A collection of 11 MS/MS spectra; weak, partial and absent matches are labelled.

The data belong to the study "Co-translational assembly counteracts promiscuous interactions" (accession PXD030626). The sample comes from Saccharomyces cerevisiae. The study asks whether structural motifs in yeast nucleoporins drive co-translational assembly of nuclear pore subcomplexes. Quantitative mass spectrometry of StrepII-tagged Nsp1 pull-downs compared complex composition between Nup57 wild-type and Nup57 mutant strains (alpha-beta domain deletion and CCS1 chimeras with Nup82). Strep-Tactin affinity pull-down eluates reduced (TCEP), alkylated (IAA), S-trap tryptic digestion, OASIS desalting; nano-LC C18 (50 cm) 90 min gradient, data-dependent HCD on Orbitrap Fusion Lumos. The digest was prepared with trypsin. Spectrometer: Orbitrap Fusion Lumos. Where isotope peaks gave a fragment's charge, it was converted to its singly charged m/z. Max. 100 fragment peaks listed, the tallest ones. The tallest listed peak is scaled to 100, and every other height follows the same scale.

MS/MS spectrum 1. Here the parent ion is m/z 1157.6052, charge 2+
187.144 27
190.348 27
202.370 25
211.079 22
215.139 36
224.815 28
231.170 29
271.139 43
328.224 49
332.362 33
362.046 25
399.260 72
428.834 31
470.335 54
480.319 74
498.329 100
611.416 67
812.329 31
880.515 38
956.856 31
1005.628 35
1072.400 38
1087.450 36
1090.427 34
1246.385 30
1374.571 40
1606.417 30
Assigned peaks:
231.170  y2 +VL
215.139  b2 +TL
328.224  b3 +L
399.260  b4 +A
498.329  b5 +V
611.416  b6 +I
480.319  b5-H2O
880.515  b9-H2O
187.144  a2
470.335  a5
271.139  int(NGV)
Rank 1: TLLAVIGETIDEDDSQINGVVL
Posterior probability: 90%
Precursor error: +0.3 ppm | Matched intensity: 54% | Cleavages seen: 6 of 21 | Source protein: Eukaryotic translation initiation factor 4E (CDC33, P07260)

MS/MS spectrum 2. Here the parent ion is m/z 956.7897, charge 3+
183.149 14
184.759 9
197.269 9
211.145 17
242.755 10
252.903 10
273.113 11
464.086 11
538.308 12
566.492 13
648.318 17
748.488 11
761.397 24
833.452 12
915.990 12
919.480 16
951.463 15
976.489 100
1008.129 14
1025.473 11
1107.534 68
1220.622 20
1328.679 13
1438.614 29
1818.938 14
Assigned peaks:
648.318  y6
761.397  y7 +L
919.480  y9 +SA
976.489  y10 +G
1107.534  y11 +M
1220.622  y12 +I
1025.473  y20++
1438.614  b13
183.149  int(PI-CO)
211.145  int(PI)
Rank 1: ELLNEYGFDGDNAPIIMGSALCALEGR
Posterior probability: 90%
Precursor error: +0.1 ppm | Matched intensity: 64% | Cleavages seen: 8 of 26 | Source protein: Elongation factor Tu, mitochondrial (TUF1, P02992)

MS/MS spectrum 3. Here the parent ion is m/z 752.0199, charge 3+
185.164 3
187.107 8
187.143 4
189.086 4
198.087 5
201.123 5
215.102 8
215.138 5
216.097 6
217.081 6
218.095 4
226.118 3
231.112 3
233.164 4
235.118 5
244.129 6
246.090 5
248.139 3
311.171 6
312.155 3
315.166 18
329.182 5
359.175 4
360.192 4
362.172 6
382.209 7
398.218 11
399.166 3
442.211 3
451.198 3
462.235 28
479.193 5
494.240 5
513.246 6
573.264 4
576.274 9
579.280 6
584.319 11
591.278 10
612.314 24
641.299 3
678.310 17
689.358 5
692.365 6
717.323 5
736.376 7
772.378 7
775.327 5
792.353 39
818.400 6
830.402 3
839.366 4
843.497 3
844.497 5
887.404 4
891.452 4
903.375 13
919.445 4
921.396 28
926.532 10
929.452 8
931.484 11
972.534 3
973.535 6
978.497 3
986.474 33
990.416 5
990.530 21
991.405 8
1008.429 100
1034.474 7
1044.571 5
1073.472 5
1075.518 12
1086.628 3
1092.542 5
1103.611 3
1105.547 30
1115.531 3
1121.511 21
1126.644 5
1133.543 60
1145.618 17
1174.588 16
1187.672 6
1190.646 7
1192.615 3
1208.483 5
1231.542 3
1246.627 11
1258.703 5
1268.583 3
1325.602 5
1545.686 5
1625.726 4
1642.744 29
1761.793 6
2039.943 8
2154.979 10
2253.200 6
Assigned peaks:
244.129  y2 +D[Dehydrated]K
315.166  y3 +A
462.235  y4 +F
591.278  y5 +E
678.310  y6 +S
792.353  y7 +N
921.396  y8 +E
1008.429  y9 +S
1121.511  y10 +L
1268.583  y11 +F
1325.602  y12 +G
1545.686  y14 +GY
1642.744  y15 +P
2039.943  y18 +FIH
2154.979  y19 +D
215.102  b2 +VD
362.172  b3 +F
612.314  b5 +IH
929.452  b8 +PGY
986.474  b9 +G
1133.543  b10 +F
1246.627  b11 +L
226.118  y2-H2O
573.264  y5-H2O
775.327  y7-NH3
990.416  y9-H2O
991.405  y9-NH3
1625.726  y15-NH3
1761.793  y16-H2O
1115.531  b10-H2O
187.107  a2
584.319  a5
1105.547  a10
189.086  int(SE-CO)
201.123  int(LS)
217.081  int(SE)
235.118  int(HP)
398.218  int(FIH)
513.246  int(DFIH)
Rank 1: VDFIHPGYGFLSENSEFAD[Dehydrated]K
Posterior probability: 90%
Precursor error: +0.0 ppm | Matched intensity: 63% | Cleavages seen: 16 of 19

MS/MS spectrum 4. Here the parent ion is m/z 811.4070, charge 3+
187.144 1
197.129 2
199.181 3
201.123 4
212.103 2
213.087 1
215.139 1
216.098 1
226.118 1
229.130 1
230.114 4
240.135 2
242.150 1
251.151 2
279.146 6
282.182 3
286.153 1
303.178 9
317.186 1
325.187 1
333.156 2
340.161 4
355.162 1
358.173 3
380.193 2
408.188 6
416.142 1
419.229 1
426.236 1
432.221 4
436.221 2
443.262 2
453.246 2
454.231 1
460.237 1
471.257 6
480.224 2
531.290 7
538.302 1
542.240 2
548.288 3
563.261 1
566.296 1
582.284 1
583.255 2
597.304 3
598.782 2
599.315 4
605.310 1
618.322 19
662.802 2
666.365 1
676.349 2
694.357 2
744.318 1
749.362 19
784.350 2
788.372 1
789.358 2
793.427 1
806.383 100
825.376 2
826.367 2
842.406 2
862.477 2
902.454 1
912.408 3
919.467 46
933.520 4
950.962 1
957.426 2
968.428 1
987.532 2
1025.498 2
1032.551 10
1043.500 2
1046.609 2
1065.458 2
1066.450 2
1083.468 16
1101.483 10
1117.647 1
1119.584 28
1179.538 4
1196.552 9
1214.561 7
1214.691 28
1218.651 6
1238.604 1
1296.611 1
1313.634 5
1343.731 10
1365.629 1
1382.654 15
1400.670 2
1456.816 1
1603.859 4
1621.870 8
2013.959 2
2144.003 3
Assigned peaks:
303.178  y2 +QR
432.221  y3 +E
531.290  y4 +V
618.322  y5 +S
749.362  y6 +M
806.383  y7 +G
919.467  y8 +I
460.237  y8++
1032.551  y9 +L
1119.584  y10 +S
1218.651  y11 +V
230.114  b3 +GAT
358.173  b4 +Q
471.257  b5 +I
599.315  b6 +Q
842.406  b8 +NE
957.426  b9 +D
1101.483  b11 +GS
1214.561  b12 +L
1313.634  b13 +V
1400.670  b14 +S
286.153  y2-NH3
788.372  y7-H2O
789.358  y7-NH3
212.103  b3-H2O
340.161  b4-H2O
453.246  b5-H2O
454.231  b5-NH3
582.284  b6-NH3
825.376  b8-NH3
1083.468  b11-H2O
1196.552  b12-H2O
1296.611  b13-NH3
1382.654  b14-H2O
443.262  a5
201.123  int(SL)
242.150  int(QI)
416.142  int(NEDG)
Rank 1: GATQIQNEDGSLVSLIGMSVEQR
Posterior probability: 99%
Precursor error: -0.9 ppm | Matched intensity: 69% | Cleavages seen: 17 of 22 | Source protein: DNA-directed RNA polymerase I subunit RPA190 (RPA190, P10964)

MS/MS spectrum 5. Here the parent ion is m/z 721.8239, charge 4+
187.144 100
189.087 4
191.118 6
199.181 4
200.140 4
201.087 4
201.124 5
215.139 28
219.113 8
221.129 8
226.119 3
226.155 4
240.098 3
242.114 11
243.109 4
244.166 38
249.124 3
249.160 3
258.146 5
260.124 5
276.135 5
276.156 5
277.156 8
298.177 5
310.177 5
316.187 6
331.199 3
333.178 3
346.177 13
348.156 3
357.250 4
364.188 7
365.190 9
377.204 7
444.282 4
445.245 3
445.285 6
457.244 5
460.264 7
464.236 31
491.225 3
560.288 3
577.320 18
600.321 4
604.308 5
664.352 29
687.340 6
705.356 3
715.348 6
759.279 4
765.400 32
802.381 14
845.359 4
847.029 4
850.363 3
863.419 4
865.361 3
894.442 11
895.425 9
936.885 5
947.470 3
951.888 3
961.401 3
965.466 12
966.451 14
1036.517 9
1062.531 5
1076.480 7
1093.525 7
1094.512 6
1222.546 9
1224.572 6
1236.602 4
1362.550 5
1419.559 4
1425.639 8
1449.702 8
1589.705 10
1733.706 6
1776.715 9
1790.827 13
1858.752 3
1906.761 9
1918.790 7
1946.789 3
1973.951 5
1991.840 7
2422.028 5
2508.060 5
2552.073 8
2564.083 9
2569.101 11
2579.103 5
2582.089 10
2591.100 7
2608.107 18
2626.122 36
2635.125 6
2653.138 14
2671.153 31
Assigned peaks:
276.156  y2 +EK
377.204  y3 +T
464.236  y4 +S
577.320  y5 +I
664.352  y6 +S
765.400  y7 +T
894.442  y8 +E
1036.517  y10 +AA
1449.702  y14
2422.028  y22
2569.101  y23 +F
215.139  b2 +TL
316.187  b3 +T
705.356  b6 +FQN
2508.060  b23
258.146  y2-H2O
560.288  y5-NH3
947.470  y9-H2O
2552.073  y23-NH3
2653.138  y24-NH3
298.177  b3-H2O
445.245  b4-H2O
687.340  b6-H2O
865.361  b15-H2O++
951.888  b17-NH3++
2591.100  b24-H2O
187.144  a2
189.087  int(ST)
201.087  int(AE)
201.124  int(IS)
221.129  int(TF-CO)
226.119  int(PQ)
226.155  int(KP)
242.114  int(STA-H2O)
243.109  int(QN)
249.124  int(TF)
260.124  int(STA)
276.135  int(FQ)
491.225  int(TFQN)
Rank 1: TLTFQNISSDM[Oxidation]KPQSTAAETSISTEK, carrying an iron(III) ion in place of three protons (+52.911 Da) at an undetermined site
Posterior probability: 90%
Source protein: Nucleoporin NUP82 (NUP82, P40368)

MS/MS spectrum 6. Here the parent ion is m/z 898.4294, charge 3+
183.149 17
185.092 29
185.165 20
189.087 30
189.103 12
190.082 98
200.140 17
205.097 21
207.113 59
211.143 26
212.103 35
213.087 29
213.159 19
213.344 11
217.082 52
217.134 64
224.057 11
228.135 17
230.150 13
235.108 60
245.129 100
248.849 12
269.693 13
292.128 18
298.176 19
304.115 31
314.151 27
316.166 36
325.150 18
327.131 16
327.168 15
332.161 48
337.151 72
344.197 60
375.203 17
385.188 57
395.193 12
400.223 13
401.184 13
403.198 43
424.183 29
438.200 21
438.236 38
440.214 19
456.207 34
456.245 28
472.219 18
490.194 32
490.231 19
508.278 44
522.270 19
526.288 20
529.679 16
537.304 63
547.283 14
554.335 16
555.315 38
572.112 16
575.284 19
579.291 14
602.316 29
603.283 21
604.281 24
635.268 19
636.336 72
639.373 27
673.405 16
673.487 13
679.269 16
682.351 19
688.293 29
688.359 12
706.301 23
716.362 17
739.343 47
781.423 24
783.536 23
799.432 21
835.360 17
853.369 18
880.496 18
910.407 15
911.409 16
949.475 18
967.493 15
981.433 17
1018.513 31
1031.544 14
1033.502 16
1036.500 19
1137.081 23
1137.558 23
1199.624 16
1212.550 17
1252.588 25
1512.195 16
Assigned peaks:
190.082  y2 +GN
337.151  y3 +F
424.183  y4 +S
739.343  y7 +PAF
1212.550  y12
217.082  b2 +SE
304.115  b3 +S
635.268  b6 +PFS
706.301  b7 +A
853.369  b8 +F
1252.588  b12
688.293  b7-H2O
835.360  b8-H2O
189.087  a2
Rank 1: SESPFSAFATNITKPSSTTPAFSFGN
Posterior probability: 90%
Precursor error: +0.3 ppm | Matched intensity: 20% | Cleavages seen: 11 of 25 | Source protein: Nucleoporin NUP159 (NUP159, P40477)

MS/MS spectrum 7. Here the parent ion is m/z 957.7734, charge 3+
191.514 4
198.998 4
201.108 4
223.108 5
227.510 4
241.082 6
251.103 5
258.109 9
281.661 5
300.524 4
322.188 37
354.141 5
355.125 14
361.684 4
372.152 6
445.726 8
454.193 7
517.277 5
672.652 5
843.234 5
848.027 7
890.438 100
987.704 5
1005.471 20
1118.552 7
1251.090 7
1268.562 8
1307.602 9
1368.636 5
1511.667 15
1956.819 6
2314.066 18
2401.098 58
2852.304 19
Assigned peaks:
322.188  y2 +FR
890.438  y7
445.726  y7++
1005.471  y8 +D
1118.552  y9 +I
1368.636  y11 +SY
2314.066  y19
2401.098  y20 +S
1307.602  y22++ +NV
258.109  b2 +QE
372.152  b3 +N
241.082  b2-NH3
354.141  b3-H2O
355.125  b3-NH3
454.193  b4-NH3
223.108  int(SY-CO)
251.103  int(SY)
Rank 1: QENVSGVYLSQFESYIDPEINDFR with a sodium ion in place of a proton (+21.982 Da); the site is not settled
Posterior probability: 40%

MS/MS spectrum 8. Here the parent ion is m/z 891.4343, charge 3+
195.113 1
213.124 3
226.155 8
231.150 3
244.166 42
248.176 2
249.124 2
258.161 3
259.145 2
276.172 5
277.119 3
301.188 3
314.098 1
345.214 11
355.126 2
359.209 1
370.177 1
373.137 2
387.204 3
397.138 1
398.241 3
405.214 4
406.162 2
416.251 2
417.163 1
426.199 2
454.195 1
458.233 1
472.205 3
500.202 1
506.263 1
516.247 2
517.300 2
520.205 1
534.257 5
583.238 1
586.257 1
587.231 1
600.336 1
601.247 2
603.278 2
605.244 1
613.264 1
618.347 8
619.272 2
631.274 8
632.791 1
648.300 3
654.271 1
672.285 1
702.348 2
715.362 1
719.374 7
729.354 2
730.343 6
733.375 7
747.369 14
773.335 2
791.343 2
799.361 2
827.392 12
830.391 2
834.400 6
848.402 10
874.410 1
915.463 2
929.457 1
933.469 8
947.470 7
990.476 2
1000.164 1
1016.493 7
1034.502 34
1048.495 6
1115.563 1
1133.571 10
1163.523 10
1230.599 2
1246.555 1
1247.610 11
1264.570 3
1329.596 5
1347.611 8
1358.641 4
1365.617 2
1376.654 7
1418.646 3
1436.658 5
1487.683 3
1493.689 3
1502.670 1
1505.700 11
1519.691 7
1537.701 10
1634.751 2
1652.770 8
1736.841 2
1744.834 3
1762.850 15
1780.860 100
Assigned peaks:
244.166  y2 +PK
345.214  y3 +T
416.251  y4 +A
517.300  y5 +T
618.347  y6 +T
733.375  y7 +D
848.402  y8 +D
947.470  y9 +V
1034.502  y10 +S
1133.571  y11 +V
1247.610  y12 +N
1376.654  y13 +E
1505.700  y14 +E
1652.770  y15 +F
1780.860  y16 +K
226.155  y2-H2O
398.241  y4-H2O
600.336  y6-H2O
715.362  y7-H2O
830.391  y8-H2O
929.457  y9-H2O
1016.493  y10-H2O
1115.563  y11-H2O
1358.641  y13-H2O
1487.683  y14-H2O
1634.751  y15-H2O
1762.850  y16-H2O
248.176  int(KF-CO)
249.124  int(FE-CO)
276.172  int(KF)
277.119  int(FE)
355.126  int(EEN-H2O)
373.137  int(EEN)
387.204  int(KFE-H2O)
405.214  int(KFE)
406.162  int(FEE)
417.163  int(SVDD)
472.205  int(EENV)
520.205  int(FEEN)
534.257  int(KFEE)
Rank 1: MSVEEVSKKFEENVSVDDTTATPK isolated at M+2
Posterior probability: 99%
Matched intensity: 64% | Cleavages seen: 15 of 23 | Source protein: Eukaryotic translation initiation factor 4E (CDC33, P07260)

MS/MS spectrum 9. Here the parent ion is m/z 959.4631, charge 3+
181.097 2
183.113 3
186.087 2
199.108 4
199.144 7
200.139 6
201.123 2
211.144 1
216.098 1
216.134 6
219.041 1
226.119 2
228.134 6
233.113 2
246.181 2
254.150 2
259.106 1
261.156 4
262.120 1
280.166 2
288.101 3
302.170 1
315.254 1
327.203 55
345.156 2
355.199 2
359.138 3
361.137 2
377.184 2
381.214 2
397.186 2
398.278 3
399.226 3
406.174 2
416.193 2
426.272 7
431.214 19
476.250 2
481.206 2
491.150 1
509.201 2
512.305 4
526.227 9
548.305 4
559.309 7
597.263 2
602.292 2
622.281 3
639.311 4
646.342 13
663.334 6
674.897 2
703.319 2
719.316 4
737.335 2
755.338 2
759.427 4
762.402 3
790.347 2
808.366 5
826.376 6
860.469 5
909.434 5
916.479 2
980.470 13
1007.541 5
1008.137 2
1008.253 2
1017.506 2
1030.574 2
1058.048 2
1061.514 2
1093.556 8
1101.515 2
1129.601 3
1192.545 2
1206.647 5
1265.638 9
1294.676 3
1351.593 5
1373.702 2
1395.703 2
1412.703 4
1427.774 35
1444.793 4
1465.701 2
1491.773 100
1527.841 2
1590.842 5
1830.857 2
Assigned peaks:
233.113  y2 +VD
431.214  y4 +PT
559.309  y5 +K
646.342  y6 +S
759.427  y7 +I
860.469  y8 +T
1007.541  y9 +F
1265.638  y12 +GSN
1412.703  y13 +F
755.338  b8
826.376  b9 +A
1351.593  b14
416.193  b5-H2O
808.366  b9-H2O
Rank 1: AAFGSSSFAPANNELFGSNFTISKPTVD
Posterior probability: 90%
Precursor error: +0.4 ppm | Matched intensity: 17% | Cleavages seen: 12 of 27 | Source protein: Nucleoporin NUP159 (NUP159, P40477)

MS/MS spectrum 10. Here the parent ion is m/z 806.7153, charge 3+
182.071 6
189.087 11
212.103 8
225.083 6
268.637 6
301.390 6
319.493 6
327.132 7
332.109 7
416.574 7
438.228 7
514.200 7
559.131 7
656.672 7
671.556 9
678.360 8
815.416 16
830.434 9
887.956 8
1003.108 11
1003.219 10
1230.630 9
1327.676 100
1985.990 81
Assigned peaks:
678.360  y5
815.416  y6 +H
1230.630  y11
1327.676  y12 +P
830.434  y15++ +GFK
887.956  y16++ +D
1985.990  y18 +PN
189.087  b2 +TS
212.103  int(PN)
327.132  int(DPN)
332.109  int(SED)
Rank 1: TSEDPNDGFKPSGGTLHELNFR
Posterior probability: 90%
Precursor error: -0.3 ppm | Matched intensity: 74% | Cleavages seen: 8 of 21 | Source protein: Acetyl-CoA carboxylase (ACC1, Q00955)

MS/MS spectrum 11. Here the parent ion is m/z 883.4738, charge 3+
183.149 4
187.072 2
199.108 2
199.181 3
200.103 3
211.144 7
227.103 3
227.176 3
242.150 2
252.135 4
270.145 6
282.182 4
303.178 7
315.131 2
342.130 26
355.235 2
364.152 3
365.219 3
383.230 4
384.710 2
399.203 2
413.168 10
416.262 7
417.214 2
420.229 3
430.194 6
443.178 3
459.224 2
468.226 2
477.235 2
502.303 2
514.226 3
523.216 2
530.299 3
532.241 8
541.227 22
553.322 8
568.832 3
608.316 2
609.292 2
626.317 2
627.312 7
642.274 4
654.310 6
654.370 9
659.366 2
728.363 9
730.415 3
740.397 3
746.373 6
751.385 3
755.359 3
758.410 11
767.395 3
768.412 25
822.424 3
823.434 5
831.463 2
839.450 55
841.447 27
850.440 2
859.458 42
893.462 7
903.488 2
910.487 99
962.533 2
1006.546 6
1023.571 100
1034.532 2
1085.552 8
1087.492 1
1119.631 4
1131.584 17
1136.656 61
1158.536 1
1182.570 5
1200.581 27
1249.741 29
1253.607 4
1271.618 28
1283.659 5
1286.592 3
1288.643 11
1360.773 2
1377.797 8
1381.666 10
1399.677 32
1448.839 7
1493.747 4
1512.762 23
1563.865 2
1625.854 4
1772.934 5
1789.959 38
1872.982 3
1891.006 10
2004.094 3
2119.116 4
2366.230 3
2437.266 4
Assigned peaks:
303.178  y3 +GAR
416.262  y4 +L
553.322  y5 +H
654.370  y6 +T
768.412  y7 +N
384.710  y7++
839.450  y8 +A
420.229  y8++
910.487  y9 +A
1023.571  y10 +L
1136.656  y11 +L
568.832  y11++
1249.741  y12 +L
1377.797  y13 +Q
1448.839  y14 +A
1563.865  y15 +D
1789.959  y17 +PE
1891.006  y18 +T
2004.094  y19 +L
2119.116  y20 +D
211.144  b2 +LP
282.182  b3 +A
383.230  b4 +T
530.299  b5 +F
758.410  b7 +DL
859.458  b8 +T
1085.552  b10 +PE
1200.581  b11 +D
1271.618  b12 +A
1399.677  b13 +Q
1512.762  b14 +L
1625.854  b15 +L
751.385  y7-NH3
822.424  y8-NH3
893.462  y9-NH3
1006.546  y10-NH3
1119.631  y11-NH3
1360.773  y13-NH3
1772.934  y17-NH3
1872.982  y18-H2O
365.219  b4-H2O
627.312  b6-H2O
740.397  b7-H2O
841.447  b8-H2O
1182.570  b11-H2O
1253.607  b12-H2O
1381.666  b13-H2O
183.149  a2
355.235  a4
502.303  a5
730.415  a7
831.463  a8
187.072  int(DA)
199.108  int(TP)
199.181  int(LL-CO)
200.103  int(AQ)
227.103  int(PE)
227.176  int(LL)
242.150  int(QL)
252.135  int(PAT-H2O)
270.145  int(PAT)
315.131  int(DAQ)
342.130  int(PED)
364.152  int(TFD)
413.168  int(PEDA)
417.214  int(PATF)
443.178  int(TPED)
477.235  int(TFDL)
532.241  int(PATFD)
541.227  int(PEDAQ)
654.310  int(PEDAQL)
Rank 1: LPATFDLTPEDAQLLLAANTHLGAR
Posterior probability: 98%
Precursor error: +1.0 ppm | Matched intensity: 89% | Cleavages seen: 20 of 24